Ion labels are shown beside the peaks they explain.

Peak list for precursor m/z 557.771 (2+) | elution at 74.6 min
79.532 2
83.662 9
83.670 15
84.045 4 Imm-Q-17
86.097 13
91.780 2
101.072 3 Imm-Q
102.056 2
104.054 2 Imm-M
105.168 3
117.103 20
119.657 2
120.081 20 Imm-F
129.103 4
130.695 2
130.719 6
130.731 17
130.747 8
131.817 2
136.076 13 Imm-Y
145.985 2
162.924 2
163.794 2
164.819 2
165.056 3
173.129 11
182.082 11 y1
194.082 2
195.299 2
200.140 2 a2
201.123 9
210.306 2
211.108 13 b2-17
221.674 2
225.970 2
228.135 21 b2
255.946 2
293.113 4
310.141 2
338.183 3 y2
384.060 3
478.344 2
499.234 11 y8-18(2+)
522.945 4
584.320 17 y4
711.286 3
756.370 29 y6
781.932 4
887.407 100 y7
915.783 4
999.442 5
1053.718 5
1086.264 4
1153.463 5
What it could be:
1. VQMGDFVRY (very high)
Molecular formula: C50H75N13O14S; Matched intensity: 56%; Bonds covered: 5 of 8; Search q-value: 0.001; Protein match: Peptidyl-prolyl cis-trans isomerase FKBP10 (FKBP10, Q96AY3); Protein positions: 59-67; Observed mass: 1113.527 Da; Order not fixed by the main ion series: V1-Q2, G4-D5, F6-V7

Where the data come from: Sample source (organism): Homo sapiens. Was there a digestion step? No, the peptides were measured without protease treatment. Source instrument: Q Exactive HF.